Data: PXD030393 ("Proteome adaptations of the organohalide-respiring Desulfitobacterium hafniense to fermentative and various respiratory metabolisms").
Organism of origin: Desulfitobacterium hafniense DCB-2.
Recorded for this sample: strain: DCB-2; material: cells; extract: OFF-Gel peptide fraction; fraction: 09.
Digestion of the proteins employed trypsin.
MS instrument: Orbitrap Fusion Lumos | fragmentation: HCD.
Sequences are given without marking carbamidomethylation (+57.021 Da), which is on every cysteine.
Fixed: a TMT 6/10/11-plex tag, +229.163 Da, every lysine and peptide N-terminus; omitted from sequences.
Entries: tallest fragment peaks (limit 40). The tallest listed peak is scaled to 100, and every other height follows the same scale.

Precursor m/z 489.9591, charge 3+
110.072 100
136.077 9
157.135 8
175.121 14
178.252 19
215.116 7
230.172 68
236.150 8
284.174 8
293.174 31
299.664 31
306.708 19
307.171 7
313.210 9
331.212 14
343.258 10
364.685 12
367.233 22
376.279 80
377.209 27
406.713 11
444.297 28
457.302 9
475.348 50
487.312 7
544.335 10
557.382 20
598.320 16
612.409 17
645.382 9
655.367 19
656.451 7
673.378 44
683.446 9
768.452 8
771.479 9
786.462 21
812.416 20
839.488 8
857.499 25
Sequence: H[Oxidation]SQVDVIIVGR (very low)
Peak annotations:
110.072 100 Imm-H
136.077 9 ?
157.135 8 ?
175.121 14 y1
178.252 19 ?
215.116 7 y2-NH3
230.172 68 intact tag
236.150 8 ?
284.174 8 ?
293.174 31 ?
299.664 31 b3++
306.708 19 ?
307.171 7 ?
313.210 9 ?
331.212 14 y3
343.258 10 ?
364.685 12 ?
367.233 22 ?
376.279 80 ?
377.209 27 ?
406.713 11 b5++
444.297 28 y4
457.302 9 ?
475.348 50 ?
487.312 7 ?
544.335 10 ?
557.382 20 y5
598.320 16 b3
612.409 17 ?
645.382 9 ?
655.367 19 ?
656.451 7 y6
673.378 44 ?
683.446 9 ?
768.452 8 ?
771.479 9 y7
786.462 21 ?
812.416 20 b5
839.488 8 ?
857.499 25 ?